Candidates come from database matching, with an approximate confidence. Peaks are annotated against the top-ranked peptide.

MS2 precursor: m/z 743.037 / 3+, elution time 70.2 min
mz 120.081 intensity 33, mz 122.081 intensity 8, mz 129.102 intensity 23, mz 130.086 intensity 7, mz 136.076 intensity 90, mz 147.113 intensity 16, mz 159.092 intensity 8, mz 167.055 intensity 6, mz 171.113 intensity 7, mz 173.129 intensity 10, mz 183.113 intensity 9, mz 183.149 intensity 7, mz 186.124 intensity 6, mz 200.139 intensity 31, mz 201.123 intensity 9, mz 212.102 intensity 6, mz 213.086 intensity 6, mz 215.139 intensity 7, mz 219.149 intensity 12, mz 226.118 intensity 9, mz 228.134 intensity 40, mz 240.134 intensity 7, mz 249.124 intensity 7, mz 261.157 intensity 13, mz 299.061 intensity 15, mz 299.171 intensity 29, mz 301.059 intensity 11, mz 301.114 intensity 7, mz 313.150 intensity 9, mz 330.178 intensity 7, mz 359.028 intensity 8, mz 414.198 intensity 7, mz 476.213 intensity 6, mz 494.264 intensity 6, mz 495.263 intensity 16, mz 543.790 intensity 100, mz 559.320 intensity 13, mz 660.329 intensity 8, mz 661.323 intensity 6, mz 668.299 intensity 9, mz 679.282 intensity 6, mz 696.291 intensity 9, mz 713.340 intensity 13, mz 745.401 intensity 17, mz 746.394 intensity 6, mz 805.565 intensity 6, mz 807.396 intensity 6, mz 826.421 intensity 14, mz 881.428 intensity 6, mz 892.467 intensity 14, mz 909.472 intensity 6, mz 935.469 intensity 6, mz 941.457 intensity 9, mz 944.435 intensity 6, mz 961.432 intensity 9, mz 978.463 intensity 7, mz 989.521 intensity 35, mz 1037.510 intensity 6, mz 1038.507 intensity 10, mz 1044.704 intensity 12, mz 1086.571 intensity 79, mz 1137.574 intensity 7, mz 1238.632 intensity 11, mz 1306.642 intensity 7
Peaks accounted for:
543.79 y9 2+
136.08 immonium Y
1086.57 y9
228.13 b2
989.52 y8
120.08 immonium F
200.14 a2
299.17 b3
129.10 y1-H2O
745.40 y6
495.26 y8 2+
147.11 y1
892.47 y7
261.16 y2
713.34 int(PPFWGQ)
559.32 y5
313.15 int(PTN)
961.43 b9-NH3
159.09 immonium W
130.09 y1-NH3
978.46 b9
476.21 int(PTNY)
First choice: NLAFPTNYGYPPFWGQINK
Chance of being right: 0.50
Also possible: NIAFPTNYGYPPFWGQINK (prob. 0.50)
Precursor neutral mass: 2226.089 Da

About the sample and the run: Proteins were digested with trypsin. Fragmentation method: HCD.